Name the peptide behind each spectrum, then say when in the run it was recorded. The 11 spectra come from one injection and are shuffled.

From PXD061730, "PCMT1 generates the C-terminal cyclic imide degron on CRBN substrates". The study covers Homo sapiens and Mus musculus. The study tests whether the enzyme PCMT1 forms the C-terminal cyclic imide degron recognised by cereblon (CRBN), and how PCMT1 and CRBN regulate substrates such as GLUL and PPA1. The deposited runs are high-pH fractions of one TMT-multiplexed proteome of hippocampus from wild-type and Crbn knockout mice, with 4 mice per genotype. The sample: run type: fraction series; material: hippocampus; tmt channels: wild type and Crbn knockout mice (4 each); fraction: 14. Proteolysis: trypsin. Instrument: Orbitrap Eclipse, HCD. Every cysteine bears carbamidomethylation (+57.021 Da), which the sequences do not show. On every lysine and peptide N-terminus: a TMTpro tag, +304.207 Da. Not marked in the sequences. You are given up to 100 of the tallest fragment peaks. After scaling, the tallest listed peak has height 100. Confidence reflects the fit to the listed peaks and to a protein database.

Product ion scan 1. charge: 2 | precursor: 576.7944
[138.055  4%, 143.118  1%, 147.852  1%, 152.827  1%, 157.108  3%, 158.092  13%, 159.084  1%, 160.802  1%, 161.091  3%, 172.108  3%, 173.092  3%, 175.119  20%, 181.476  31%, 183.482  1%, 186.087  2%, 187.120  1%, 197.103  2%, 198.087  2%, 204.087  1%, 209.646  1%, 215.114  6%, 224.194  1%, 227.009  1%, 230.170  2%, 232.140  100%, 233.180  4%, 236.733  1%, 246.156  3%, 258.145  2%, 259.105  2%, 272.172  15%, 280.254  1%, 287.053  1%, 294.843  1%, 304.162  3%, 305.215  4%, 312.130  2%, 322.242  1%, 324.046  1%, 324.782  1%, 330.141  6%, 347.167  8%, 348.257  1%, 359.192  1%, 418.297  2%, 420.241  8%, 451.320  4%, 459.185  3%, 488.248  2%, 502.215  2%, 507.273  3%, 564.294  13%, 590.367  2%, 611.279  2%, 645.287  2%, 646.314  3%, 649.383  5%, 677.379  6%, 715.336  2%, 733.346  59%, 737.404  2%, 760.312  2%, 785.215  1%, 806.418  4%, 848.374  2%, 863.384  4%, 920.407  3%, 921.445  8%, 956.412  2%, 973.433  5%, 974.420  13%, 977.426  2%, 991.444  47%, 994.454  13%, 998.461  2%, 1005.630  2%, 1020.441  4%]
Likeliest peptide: DSGLEDGR (near certain, 99%)
Explained peaks: y2 = 232.140, y7 = 733.346, y1 = 175.119, b3 = 564.294, y1-NH3 = 158.092, y3 = 347.167, b1 = 420.241, b6 = 921.445, y2-NH3 = 215.114, b4 = 677.379, y3-NH3 = 330.141, a4 = 649.383, cleaved tag = 305.215, b5 = 806.418, y6 = 646.314, b2 = 507.273, y4-NH3 = 459.185, y1-H2O = 157.108, y7-H2O = 715.336, int SGL = 258.145
RT: 42.7 min

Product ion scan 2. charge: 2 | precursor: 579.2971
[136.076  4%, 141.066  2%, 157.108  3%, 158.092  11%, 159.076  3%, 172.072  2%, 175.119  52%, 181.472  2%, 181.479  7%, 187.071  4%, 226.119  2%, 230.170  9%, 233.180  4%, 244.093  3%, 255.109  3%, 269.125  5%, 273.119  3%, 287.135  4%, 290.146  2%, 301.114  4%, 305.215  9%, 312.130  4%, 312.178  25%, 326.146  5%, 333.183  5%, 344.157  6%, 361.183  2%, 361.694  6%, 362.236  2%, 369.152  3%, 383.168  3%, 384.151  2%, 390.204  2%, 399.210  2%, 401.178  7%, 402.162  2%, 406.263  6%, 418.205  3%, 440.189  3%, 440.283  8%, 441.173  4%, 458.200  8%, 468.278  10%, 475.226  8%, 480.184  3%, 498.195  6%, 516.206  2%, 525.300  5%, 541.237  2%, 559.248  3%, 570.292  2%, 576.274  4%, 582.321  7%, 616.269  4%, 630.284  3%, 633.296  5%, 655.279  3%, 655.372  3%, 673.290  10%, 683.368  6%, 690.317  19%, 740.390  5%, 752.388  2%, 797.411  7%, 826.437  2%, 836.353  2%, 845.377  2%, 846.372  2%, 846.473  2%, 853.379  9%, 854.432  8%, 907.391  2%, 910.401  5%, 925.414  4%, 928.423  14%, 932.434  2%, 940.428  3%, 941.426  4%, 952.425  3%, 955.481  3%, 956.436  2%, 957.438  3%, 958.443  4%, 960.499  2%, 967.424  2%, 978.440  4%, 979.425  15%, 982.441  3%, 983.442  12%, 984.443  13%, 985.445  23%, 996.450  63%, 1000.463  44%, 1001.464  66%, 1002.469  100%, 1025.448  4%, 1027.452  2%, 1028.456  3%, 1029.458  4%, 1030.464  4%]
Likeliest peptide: YGGTGGGER (near certain, 99%)
Explained peaks: y1 = 175.119, y8 = 690.317, y1-NH3 = 158.092, y8-NH3 = 673.290, b1 = 468.278, cleaved tag = 305.215, b7 = 854.432, y5 = 475.226, y5-NH3 = 458.200, a1 = 440.283, b3 = 582.321, b6 = 797.411, y4-NH3 = 401.178, b4 = 683.368, y3-NH3 = 344.157, y7 = 633.296, b5 = 740.390, b2 = 525.300, int GGGE = 301.114, y7-NH3 = 616.269, y2-NH3 = 287.135, y6 = 576.274, immonium Y = 136.076, y4 = 418.205, y6-NH3 = 559.248, int GGTG = 273.119, int GGE = 244.093, y1-H2O = 157.108, a4 = 655.372, prec-H2O 2+ = 570.292, y3 = 361.183, int GGG = 172.072, a7 = 826.437
RT: 37.5 min

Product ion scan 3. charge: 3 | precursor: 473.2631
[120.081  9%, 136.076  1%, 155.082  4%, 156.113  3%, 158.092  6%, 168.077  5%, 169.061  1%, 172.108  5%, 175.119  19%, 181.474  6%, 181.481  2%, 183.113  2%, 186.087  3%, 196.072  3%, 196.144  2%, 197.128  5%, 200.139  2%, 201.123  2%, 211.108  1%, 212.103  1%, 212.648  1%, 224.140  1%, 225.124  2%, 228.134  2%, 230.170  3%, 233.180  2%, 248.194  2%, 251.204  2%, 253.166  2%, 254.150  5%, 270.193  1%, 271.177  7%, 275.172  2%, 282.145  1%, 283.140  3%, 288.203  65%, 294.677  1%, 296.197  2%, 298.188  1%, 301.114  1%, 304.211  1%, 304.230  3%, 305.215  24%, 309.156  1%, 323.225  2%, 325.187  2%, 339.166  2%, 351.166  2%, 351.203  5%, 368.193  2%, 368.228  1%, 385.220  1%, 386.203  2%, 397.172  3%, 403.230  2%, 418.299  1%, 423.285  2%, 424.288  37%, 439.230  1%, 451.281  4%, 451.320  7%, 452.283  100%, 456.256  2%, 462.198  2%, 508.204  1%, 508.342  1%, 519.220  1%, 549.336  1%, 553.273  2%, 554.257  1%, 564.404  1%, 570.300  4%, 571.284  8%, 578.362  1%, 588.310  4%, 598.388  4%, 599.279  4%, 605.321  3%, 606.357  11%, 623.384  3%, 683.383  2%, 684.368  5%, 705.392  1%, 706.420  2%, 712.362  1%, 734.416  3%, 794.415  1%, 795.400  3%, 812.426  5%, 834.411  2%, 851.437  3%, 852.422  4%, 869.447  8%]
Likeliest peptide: LMGQMHQLR (very likely, 95%)
Explained peaks: y2 = 288.203, cleaved tag = 305.215, y1 = 175.119, b3 = 606.357, y7 = 869.447, y2-NH3 = 271.177, y1-NH3 = 158.092, y5 = 684.368, y6 = 812.426, y7-NH3 = 852.422, b4 = 734.416, y6-NH3 = 795.400, a4 = 706.420, b1 = 418.299, a3 = 578.362, b2 = 549.336, y2-H2O = 270.193
RT: 104.6 min

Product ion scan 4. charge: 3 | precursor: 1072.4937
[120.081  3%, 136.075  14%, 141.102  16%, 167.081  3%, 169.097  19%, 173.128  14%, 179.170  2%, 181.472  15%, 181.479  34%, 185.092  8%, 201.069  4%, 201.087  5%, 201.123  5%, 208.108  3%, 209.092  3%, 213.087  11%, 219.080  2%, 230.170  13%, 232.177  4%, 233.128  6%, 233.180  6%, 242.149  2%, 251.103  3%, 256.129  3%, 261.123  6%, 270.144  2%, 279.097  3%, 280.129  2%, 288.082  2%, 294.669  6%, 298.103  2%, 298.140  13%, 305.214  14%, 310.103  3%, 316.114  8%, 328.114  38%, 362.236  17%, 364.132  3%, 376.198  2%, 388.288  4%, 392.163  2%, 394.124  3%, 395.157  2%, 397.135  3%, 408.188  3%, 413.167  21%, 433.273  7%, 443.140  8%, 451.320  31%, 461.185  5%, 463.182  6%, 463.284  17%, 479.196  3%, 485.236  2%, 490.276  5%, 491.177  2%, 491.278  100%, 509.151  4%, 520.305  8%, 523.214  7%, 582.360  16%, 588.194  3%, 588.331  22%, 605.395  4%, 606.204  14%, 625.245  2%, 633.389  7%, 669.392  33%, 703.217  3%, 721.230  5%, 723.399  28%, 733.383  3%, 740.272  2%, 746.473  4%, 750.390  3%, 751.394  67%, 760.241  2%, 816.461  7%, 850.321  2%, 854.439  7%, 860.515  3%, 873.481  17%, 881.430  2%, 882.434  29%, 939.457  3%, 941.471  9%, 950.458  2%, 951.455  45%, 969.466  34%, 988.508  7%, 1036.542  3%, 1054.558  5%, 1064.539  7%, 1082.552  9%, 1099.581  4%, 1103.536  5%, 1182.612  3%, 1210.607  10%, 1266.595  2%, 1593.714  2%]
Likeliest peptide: GEPYMSIQPAEDPDDYDDGFSMK (near certain, 99%)
Explained peaks: b2 = 491.278, b4 = 751.394, b6-H2O = 951.455, int DPD = 328.114, b6 = 969.466, y3 = 669.392, y1 = 451.320, b5 = 882.434, a4 = 723.399, b3 = 588.331, int PAED = 413.167, int PA = 169.097, b1 = 362.236, y5 = 873.481, a2 = 463.284, int PA-CO = 141.102, y2 = 582.360, cleaved tag = 305.214, int SI-CO = 173.128, immonium Y = 136.075, int PDDYD = 606.204, int PAE = 298.140, int DP = 213.087, b8 = 1210.607, a6 = 941.471, b7 = 1082.552, int DP-CO = 185.092, int DPDD = 443.140, int AED = 316.114, a5 = 854.439, y6 = 988.508, y4 = 816.461, b7-H2O = 1064.539, int PY = 261.123, int PY-CO = 233.128, y7 = 1103.536, int AE = 201.087, int PDDYDD = 721.230, a7 = 1054.558, int SI = 201.123, int MS-H2O = 201.069, int DDYD = 509.151, int DDY = 394.124, b4-H2O = 733.383, int DY-CO = 251.103, a8 = 1182.612, int DY = 279.097, int PYMS = 479.196, immonium F = 120.081, int MS = 219.080, y11 = 1593.714, int DDG = 288.082, int IQ = 242.149, y8 = 1266.595, int PYM = 392.163, int PDDY = 491.177, int PAEDPD = 625.245, int AED-H2O = 298.103, int PAE-H2O = 280.129
RT: 126.7 min

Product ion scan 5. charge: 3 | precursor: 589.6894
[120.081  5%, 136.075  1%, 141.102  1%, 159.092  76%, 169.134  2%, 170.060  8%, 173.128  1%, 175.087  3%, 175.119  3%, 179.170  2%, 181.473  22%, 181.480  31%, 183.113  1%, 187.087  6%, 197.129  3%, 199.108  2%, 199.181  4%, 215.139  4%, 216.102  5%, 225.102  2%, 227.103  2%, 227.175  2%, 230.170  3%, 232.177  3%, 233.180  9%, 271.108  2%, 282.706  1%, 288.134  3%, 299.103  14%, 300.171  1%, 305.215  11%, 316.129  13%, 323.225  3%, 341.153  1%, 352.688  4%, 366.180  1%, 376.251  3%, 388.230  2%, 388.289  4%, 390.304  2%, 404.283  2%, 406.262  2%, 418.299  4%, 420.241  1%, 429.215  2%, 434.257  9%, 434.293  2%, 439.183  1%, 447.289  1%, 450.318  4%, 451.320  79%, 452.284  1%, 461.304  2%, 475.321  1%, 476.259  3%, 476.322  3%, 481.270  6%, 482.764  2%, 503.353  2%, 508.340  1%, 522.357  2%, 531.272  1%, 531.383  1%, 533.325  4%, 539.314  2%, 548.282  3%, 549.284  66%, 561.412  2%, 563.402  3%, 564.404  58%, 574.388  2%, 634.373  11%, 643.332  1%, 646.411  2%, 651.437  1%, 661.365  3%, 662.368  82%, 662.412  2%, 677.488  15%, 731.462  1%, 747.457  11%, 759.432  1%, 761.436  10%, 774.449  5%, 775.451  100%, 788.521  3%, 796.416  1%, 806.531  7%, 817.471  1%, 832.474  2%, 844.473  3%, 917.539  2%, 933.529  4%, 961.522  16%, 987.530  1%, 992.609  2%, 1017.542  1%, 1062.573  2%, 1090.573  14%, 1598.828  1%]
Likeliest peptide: EDLIWEILK (near certain, 99%)
Explained peaks: b4 = 775.451, b3 = 662.368, y1 = 451.320, immonium W = 159.092, b2 = 549.284, y2 = 564.404, b5 = 961.522, y3 = 677.488, b6 = 1090.573, int WE = 316.129, cleaved tag = 305.215, a4 = 747.457, a3 = 634.373, b1 = 434.257, y4 = 806.531, int LI-CO = 199.181, y4-H2O = 788.521, int WE-CO = 288.134, a1 = 406.262, y5 = 992.609, y1-NH3 = 434.293, int LI = 227.175, int IWE = 429.215, a6 = 1062.573, b2-H2O = 531.272, int IW = 300.171, y2 2+ = 282.706
RT: 164.4 min

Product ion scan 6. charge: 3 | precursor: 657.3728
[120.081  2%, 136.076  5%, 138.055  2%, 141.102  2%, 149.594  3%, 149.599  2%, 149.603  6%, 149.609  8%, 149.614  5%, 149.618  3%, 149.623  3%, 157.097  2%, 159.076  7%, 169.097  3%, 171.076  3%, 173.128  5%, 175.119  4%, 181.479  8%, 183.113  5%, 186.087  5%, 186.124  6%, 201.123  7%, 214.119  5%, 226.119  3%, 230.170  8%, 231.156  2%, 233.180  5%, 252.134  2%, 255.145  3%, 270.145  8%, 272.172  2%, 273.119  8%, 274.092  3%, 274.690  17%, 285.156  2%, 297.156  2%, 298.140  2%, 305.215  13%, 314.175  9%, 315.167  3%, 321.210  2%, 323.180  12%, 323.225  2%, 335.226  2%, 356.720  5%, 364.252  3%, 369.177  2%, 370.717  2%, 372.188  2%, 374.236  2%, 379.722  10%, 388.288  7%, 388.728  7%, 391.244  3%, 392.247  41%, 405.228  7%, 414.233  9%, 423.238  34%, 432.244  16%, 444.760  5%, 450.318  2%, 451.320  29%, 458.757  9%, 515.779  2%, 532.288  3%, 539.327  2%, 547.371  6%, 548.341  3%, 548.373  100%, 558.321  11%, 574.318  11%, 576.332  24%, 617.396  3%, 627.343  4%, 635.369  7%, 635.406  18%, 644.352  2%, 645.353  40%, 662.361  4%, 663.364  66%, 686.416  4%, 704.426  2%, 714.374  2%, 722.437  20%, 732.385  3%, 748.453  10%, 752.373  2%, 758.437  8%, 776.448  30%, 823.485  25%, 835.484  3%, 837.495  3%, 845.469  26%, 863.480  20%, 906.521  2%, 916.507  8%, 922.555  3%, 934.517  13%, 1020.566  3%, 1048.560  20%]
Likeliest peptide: SPSSLSANVTSSPK (near certain, 99%)
Explained peaks: y2 = 548.373, b4 = 663.364, b1 = 392.247, b4-H2O = 645.353, b5 = 776.448, y1 = 451.320, b6-H2O = 845.469, y5 = 823.485, b3 = 576.332, y4 = 722.437, b8 = 1048.560, b6 = 863.480, y3 = 635.406, y2 2+ = 274.690, b7 = 934.517, cleaved tag = 305.215, b3-H2O = 558.321, a5 = 748.453, int SAN = 273.119, b5-H2O = 758.437, b7-H2O = 916.507, int SL = 201.123, int SA = 159.076, a4 = 635.369, int NV-CO = 186.124, int AN = 186.087, int SL-H2O = 183.113, int NV = 214.119, int SL-CO = 173.128, a3 = 548.341, y3-H2O = 617.396, a6 = 835.484, a1 = 364.252, y6 = 922.555, int NVT = 315.167, a8 = 1020.566, int NVT-H2O = 297.156, int SANV = 372.188, a7 = 906.521, y4-H2O = 704.426, int ANV = 285.156
RT: 85.6 min

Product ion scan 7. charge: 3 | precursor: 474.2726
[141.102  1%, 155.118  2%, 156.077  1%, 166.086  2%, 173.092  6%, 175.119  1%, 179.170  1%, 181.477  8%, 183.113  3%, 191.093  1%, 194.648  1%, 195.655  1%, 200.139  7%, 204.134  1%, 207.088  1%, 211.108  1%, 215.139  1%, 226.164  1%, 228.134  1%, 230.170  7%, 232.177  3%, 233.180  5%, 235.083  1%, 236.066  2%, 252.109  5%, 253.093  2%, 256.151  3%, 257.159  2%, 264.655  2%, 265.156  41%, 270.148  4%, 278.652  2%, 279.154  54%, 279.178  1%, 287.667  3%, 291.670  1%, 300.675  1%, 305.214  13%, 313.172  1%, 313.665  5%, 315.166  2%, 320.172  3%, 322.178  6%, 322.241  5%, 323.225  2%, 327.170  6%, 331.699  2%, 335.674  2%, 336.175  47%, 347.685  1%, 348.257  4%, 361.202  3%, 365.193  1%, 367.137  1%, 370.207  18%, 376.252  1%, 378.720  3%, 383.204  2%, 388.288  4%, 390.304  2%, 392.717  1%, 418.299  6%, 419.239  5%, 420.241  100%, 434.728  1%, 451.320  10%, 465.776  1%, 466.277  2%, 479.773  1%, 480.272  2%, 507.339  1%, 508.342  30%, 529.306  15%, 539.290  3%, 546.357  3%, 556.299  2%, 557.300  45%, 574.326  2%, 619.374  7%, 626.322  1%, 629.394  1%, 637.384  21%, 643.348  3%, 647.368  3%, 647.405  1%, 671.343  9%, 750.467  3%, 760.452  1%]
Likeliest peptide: DHNIEGK (near certain, 99%)
Explained peaks: b1 = 420.241, b2 2+ = 279.154, b3 2+ = 336.175, b2 = 557.300, y2 = 508.342, y3 = 637.384, a2 = 529.306, cleaved tag = 305.214, y1 = 451.320, b3 = 671.343, y3-H2O = 619.374, int NI-CO = 200.139, b3-H2O 2+ = 327.170, int HN = 252.109, b2-H2O 2+ = 270.148, y4 = 750.467, a3 = 643.348, b2-H2O = 539.290, int NI = 228.134, y1 2+ = 226.164, b4 2+ = 392.717, int HNI = 365.193
RT: 54.0 min

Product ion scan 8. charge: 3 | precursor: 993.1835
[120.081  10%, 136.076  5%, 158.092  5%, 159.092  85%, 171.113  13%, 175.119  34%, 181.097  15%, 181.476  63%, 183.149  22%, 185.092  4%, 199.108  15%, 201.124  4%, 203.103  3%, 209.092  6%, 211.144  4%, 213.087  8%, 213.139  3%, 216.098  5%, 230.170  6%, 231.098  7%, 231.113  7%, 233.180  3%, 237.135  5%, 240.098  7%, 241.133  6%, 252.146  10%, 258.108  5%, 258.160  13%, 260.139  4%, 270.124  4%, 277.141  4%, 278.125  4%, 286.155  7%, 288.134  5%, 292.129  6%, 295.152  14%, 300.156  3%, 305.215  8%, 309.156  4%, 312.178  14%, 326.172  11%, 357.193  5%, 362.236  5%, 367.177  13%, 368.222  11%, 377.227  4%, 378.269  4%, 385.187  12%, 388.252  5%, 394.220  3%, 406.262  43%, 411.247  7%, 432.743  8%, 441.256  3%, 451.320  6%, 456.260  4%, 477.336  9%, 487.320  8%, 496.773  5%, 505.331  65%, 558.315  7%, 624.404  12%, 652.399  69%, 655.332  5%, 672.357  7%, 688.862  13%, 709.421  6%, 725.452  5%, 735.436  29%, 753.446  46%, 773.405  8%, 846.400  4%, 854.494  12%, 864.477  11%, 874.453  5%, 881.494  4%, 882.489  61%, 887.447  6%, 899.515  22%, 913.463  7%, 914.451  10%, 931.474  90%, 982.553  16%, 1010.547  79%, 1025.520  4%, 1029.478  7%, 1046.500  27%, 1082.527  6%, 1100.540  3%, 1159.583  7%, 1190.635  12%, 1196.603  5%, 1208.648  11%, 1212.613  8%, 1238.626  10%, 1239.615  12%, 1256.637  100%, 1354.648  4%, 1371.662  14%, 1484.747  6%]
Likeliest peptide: TVFTEQPTWVIDPIDGTTNFVHR (near certain, 99%)
Explained peaks: y11 = 1256.637, y8 = 931.474, immonium W = 159.092, b6 = 1010.547, b3 = 652.399, b2 = 505.331, b5 = 882.489, b4 = 753.446, b1 = 406.262, y1 = 175.119, b4-H2O = 735.436, y9 = 1046.500, int PI-CO = 183.149, a6 = 982.553, int PT-H2O = 181.097, int PT = 199.108, y2 = 312.178, y2-NH3 = 295.152, y12 = 1371.662, int PT-CO = 171.113, int PTW-H2O = 367.177, int WV-CO = 258.160, int PTW = 385.187, b8-H2O = 1190.635, y11-NH3 = 1239.615, a3 = 624.404, a5 = 854.494, b8 = 1208.648, int IDP = 326.172, b5-H2O = 864.477, immonium F = 120.081, y11-H2O = 1238.626, y8-NH3 = 914.451, a2 = 477.336, y6 = 773.405, int DP = 213.087, cleaved tag = 305.215, b2-H2O = 487.320, y4 = 558.315, y10 = 1159.583, int TE = 231.098, y5 = 672.357, int WV = 286.155, y8-H2O = 913.463, int EQ-H2O = 240.098, y9-NH3 = 1029.478, y3 = 411.247, y13 = 1484.747, int TW = 288.134, a4 = 725.452, int EQ = 258.108, y5-NH3 = 655.332, y7 = 874.453, int VH = 237.135, int TN = 216.098, y1-NH3 = 158.092, int TW-CO = 260.139, int PI = 211.144, y12-NH3 = 1354.648, int DP-CO = 185.092, a1 = 378.269, int TW-H2O = 270.124, y3-NH3 = 394.220, int TT = 203.103
RT: 151.9 min

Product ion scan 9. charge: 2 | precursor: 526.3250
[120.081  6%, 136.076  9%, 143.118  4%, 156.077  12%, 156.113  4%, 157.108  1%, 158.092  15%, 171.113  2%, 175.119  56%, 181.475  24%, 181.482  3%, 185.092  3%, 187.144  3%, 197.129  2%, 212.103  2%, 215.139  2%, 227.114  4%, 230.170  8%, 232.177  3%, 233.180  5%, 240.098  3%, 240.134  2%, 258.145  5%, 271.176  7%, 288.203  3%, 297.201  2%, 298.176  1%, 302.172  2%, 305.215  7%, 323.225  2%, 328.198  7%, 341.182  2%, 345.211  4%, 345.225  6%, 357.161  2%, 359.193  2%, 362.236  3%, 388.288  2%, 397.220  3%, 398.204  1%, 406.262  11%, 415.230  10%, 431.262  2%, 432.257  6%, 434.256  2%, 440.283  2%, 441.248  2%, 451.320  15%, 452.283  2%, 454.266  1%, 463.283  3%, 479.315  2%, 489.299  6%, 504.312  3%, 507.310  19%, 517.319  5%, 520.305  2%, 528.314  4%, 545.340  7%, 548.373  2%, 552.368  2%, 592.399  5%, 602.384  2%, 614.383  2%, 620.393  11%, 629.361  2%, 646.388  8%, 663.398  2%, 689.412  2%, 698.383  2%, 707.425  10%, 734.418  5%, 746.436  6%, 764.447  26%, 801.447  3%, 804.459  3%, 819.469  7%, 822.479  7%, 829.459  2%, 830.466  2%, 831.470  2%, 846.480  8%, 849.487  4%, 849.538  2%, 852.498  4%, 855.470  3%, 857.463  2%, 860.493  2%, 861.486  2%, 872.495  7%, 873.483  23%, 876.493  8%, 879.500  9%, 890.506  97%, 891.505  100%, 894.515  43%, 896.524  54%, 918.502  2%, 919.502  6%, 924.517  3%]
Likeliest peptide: TTLSGLR (near certain, 99%)
Explained peaks: y1 = 175.119, b5 = 764.447, b2 = 507.310, y1-NH3 = 158.092, b1 = 406.262, b3 = 620.393, b4 = 707.425, y4-NH3 = 415.230, y6 = 646.388, cleaved tag = 305.215, y5 = 545.340, y3-NH3 = 328.198, y2-NH3 = 271.176, y4 = 432.257, b2-H2O = 489.299, y3 = 345.225, b5-H2O = 746.436, a3 = 592.399, prec-H2O 2+ = 517.319, int LSG = 258.145, y5-NH3 = 528.314, y2 = 288.203, y6-NH3 = 629.361, b4-H2O = 689.412, b3-H2O = 602.384, int LSG-H2O = 240.134, int TLS = 302.172, a2 = 479.315, int TLSG = 359.193, y1-H2O = 157.108
RT: 71.4 min

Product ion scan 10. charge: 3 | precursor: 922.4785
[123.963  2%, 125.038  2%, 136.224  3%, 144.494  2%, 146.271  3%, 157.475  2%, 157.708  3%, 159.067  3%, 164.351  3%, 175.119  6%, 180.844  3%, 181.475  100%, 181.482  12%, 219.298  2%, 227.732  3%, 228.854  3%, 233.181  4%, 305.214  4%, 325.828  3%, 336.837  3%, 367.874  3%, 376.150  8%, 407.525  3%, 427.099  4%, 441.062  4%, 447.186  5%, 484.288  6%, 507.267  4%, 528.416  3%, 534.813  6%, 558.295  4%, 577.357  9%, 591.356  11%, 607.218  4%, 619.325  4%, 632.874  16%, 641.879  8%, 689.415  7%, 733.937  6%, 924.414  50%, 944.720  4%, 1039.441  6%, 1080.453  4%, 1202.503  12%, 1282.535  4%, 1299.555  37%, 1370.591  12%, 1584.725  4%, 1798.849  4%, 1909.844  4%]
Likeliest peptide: KDDTLTLAPYDACWNAFR (near certain, 99%)
Explained peaks: y7 = 924.414, y10 = 1299.555, b6-H2O 2+ = 632.874, y9 = 1202.503, y11 = 1370.591, b5 2+ = 591.356, b6 2+ = 641.879, int PYD = 376.150, b7-H2O 2+ = 689.415, y8 = 1039.441, b4 2+ = 534.813, b3 2+ = 484.288, b8 2+ = 733.937, y1 = 175.119, int APYD = 447.186, y13 = 1584.725, cleaved tag = 305.214, y15 = 1798.849, int PYDAC = 607.218, y4 = 507.267, y10-NH3 = 1282.535
RT: 138.3 min

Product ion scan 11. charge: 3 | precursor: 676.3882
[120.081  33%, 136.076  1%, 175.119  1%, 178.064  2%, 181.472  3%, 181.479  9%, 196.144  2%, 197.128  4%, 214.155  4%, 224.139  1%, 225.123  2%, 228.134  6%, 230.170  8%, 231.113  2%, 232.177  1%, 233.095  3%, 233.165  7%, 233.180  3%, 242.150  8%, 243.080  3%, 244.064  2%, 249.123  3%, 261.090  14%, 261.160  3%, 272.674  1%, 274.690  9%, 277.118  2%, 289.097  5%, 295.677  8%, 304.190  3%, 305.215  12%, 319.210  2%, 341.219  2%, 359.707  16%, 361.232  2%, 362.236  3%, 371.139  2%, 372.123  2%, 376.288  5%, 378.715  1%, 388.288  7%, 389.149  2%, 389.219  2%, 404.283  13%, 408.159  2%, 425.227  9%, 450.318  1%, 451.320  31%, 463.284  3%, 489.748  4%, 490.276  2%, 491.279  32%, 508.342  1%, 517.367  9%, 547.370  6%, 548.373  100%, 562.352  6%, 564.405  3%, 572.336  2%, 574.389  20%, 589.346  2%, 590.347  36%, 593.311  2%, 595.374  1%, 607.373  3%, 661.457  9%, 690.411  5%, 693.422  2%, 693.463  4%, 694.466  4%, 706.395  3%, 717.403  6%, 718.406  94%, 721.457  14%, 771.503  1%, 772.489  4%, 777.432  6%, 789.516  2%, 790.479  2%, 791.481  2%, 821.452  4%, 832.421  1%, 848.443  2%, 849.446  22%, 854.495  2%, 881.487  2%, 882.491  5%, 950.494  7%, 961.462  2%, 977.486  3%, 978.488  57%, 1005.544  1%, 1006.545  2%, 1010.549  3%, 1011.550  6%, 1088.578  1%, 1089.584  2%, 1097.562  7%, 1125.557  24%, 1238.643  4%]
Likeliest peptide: GEVQMEFIQLPK (near certain, 99%)
Explained peaks: y2 = 548.373, b4 = 718.406, b6 = 978.488, b3 = 590.347, immonium F = 120.081, b2 = 491.279, y1 = 451.320, b7 = 1125.557, b5 = 849.446, int ME = 261.090, cleaved tag = 305.215, y2 2+ = 274.690, y3 = 661.457, int IQ = 242.150, int FI-CO = 233.165, a7 = 1097.562, a6 = 950.494, int VQ = 228.134, a3 = 562.352, a4 = 690.411, int IQ-CO = 214.155, y4-NH3 = 772.489, b8 = 1238.643, a5 = 821.452, b1 = 362.236, int FI = 261.160, int ME-CO = 233.095, int EF-CO = 249.123, a2 = 463.284, int ME-H2O = 243.080, int QME = 389.149, y4 = 789.516, b3-H2O = 572.336, b6-NH3 = 961.462, int MEF = 408.159, int EF = 277.118, int QME-H2O = 371.139, int FIQ = 389.219, b5-NH3 = 832.421, y4-H2O = 771.503
RT: 135.9 min